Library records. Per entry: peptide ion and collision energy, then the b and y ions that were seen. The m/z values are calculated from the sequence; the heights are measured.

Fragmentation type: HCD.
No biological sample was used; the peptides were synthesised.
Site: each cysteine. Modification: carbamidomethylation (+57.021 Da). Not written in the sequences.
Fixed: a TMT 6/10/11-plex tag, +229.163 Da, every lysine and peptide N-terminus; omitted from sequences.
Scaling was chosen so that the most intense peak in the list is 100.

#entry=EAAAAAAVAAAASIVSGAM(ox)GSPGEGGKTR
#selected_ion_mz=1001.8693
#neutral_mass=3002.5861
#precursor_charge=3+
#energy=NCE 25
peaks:
(747.467 50%) [y5] (1030.584 100%) [y8]
(1174.638 50%) [y10]
//

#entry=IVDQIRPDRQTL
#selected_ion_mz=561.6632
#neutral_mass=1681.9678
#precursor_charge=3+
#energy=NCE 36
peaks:
(132.102 10%) [y1] (233.150 9%) [y2]
(343.254 14%) [b1] (365.198 3%) [y6^2]
(442.323 9%) [b2] (443.249 2%) [y7^2]
(477.800 14%) [b6^2] (517.309 24%) [y4]
(557.350 84%) [b3] (563.820 100%) [y9^2]
(583.840 36%) [b8^2] (621.333 3%) [y10^2]
(632.336 3%) [y5] (661.891 16%) [b9^2]
(670.868 12%) [y11^2] (685.408 26%) [b4]
(729.389 41%) [y6] (798.492 5%) [b5]
//

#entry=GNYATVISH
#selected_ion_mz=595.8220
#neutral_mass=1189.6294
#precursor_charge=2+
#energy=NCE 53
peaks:
(156.077 100%) [y1] (243.109 20%) [y2]
(287.192 21%) [b1] (401.235 83%) [b2]
(564.298 70%) [b3] (635.335 45%) [b4]
(736.383 10%) [b5]
//

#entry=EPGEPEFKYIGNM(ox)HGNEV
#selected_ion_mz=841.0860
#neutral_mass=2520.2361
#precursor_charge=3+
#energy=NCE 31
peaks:
(359.213 64%) [b1] (555.252 36%) [y5]
(642.330 45%) [b4] (686.879 45%) [b8^2]
(768.411 55%) [b9^2] (824.953 100%) [b10^2]
(827.416 9%) [y12^2] (853.464 27%) [b11^2]
(868.425 18%) [b6] (873.352 18%) [y8]
(910.485 55%) [b12^2] (940.464 36%) [y14^2]
(984.003 55%) [b13^2] (1052.532 18%) [b14^2]
(1082.023 36%) [y17^2]
//

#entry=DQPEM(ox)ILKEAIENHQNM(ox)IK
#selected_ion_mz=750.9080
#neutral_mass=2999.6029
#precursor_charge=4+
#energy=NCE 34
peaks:
(345.197 5%) [b1] (376.276 17%) [y1]
(439.752 3%) [y5^2] (473.256 5%) [b2]
(489.360 8%) [y2] (508.281 8%) [y6^2]
(565.303 8%) [y7^2] (636.395 5%) [y3]
(708.378 11%) [b14^3] (715.410 8%) [b8^2]
(721.885 2%) [y10^2] (750.438 100%) [y4]
(768.094 6%) [y15^3] (779.931 3%) [b9^2]
(786.406 3%) [y11^2] (789.079 6%) [b16^3]
(815.450 6%) [b10^2] (838.091 3%) [b17^3]
(843.459 2%) [y17^3] (871.992 3%) [b11^2]
(875.785 2%) [b18^3] (878.497 6%) [y5]
(936.513 8%) [b12^2] (993.535 9%) [b13^2]
(1062.064 5%) [b14^2]
//

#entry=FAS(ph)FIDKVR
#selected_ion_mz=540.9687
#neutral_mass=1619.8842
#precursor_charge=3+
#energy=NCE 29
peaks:
(175.119 29%) [y1] (316.226 100%) [y3^2]
(373.740 35%) [y4^2] (377.239 5%) [b1]
(430.282 10%) [y5^2] (448.276 4%) [b2]
(503.816 92%) [y6^2] (723.894 11%) [b8^2]
(875.427 4%) [b5] (990.453 5%) [b6]
//

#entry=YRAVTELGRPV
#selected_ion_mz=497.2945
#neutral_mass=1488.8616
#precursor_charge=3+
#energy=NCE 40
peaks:
(118.086 2%) [y1] (215.139 100%) [y2]
(275.171 37%) [b2^2] (310.690 7%) [b3^2]
(360.224 4%) [b4^2] (371.240 3%) [y3]
(393.234 19%) [b1] (410.748 8%) [b5^2]
(428.262 40%) [y4] (475.269 69%) [b6^2]
(531.811 21%) [b7^2] (541.346 52%) [y5]
(549.335 5%) [b2] (560.322 37%) [b8^2]
(620.372 2%) [b3] (638.372 2%) [b9^2]
(670.388 26%) [y6] (771.436 46%) [y7]
(870.504 8%) [y8] (941.541 8%) [y9]
(949.530 6%) [b6] (1119.636 5%) [b8]
//

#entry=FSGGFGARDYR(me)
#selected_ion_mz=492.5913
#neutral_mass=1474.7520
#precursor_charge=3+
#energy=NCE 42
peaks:
(189.135 25%) [y1] (347.685 2%) [y5^2]
(352.198 100%) [y2] (377.239 26%) [b1]
(449.730 2%) [y7^2] (464.271 16%) [b2]
(467.225 8%) [y3] (505.274 2%) [b8^2]
(506.752 1%) [y9^2] (521.292 38%) [b3]
(550.268 2%) [y10^2] (562.788 11%) [b9^2]
(578.314 100%) [b4] (725.382 11%) [b5]
(782.403 9%) [b6] (853.441 3%) [b7]
(898.453 1%) [y7] (1099.528 1%) [y10]
//

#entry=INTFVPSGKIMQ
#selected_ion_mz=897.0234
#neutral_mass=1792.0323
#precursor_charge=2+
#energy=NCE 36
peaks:
(147.076 4%) [y1] (278.117 1%) [y2]
(343.254 33%) [b1] (457.297 22%) [b2]
(558.345 33%) [b3] (701.927 43%) [b9^2]
(705.413 67%) [b4] (748.459 4%) [y4]
(758.469 27%) [b10^2] (804.482 65%) [b5]
(805.480 20%) [y5] (823.989 33%) [b11^2]
(892.512 5%) [y6] (988.567 6%) [b7]
(989.565 100%) [y7] (1045.588 2%) [b8]
(1088.634 15%) [y8] (1235.702 7%) [y9]
(1336.750 5%) [y10] (1450.793 8%) [y11]
//

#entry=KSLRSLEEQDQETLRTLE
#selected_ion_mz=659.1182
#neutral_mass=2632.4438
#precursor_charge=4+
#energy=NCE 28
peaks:
(148.060 14%) [y1] (467.954 14%) [b8^3]
(510.640 29%) [b9^3] (548.982 100%) [b10^3]
(591.668 57%) [b11^3] (631.377 14%) [y5]
(634.683 71%) [b12^3] (732.425 43%) [y6]
(822.970 14%) [b10^2] (861.468 29%) [y7]
//

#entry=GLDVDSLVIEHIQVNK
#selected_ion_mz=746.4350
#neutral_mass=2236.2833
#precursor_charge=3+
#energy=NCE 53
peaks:
(287.192 26%) [b1] (376.276 41%) [y1]
(400.276 16%) [b2] (490.319 20%) [y2]
(515.303 100%) [b3] (589.387 8%) [y3]
(614.371 20%) [b4] (717.446 6%) [y4]
(729.398 77%) [b5] (816.430 52%) [b6]
(830.530 2%) [y5] (929.514 19%) [b7]
(1028.583 8%) [b8] (1141.667 1%) [b9]
//

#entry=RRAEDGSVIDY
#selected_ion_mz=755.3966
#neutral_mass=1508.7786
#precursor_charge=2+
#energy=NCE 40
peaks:
(182.081 11%) [y1] (297.108 11%) [y2]
(386.271 6%) [b1] (429.243 100%) [b5^2]
(457.754 11%) [b6^2] (501.270 26%) [b7^2]
(542.372 2%) [b2] (550.804 22%) [b8^2]
(607.346 13%) [b9^2] (664.860 46%) [b10^2]
(857.479 3%) [b5] (914.501 1%) [b6]
//

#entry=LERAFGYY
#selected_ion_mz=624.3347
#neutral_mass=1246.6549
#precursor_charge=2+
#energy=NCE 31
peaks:
(182.081 65%) [y1] (343.254 22%) [b1]
(345.145 40%) [y2] (350.221 14%) [b4^2]
(402.166 5%) [y3] (423.755 18%) [b5^2]
(452.266 50%) [b6^2] (472.297 27%) [b2]
(533.798 100%) [b7^2] (549.234 4%) [y4]
(628.398 10%) [b3] (699.435 4%) [b4]
(776.373 24%) [y6] (846.503 5%) [b5]
(903.525 15%) [b6] (905.415 24%) [y7]
(1066.588 9%) [b7]
//

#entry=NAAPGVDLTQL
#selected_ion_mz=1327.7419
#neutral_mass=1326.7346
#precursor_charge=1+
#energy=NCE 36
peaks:
(260.160 2%) [y2] (344.213 46%) [b1]
(415.250 100%) [b2] (486.287 100%) [b3]
(583.340 5%) [b4] (640.362 19%) [b5]
(739.430 8%) [b6] (842.462 7%) [y8]
(854.457 36%) [b7] (967.541 6%) [b8]
(1068.589 4%) [b9] (1196.647 1%) [b10]
//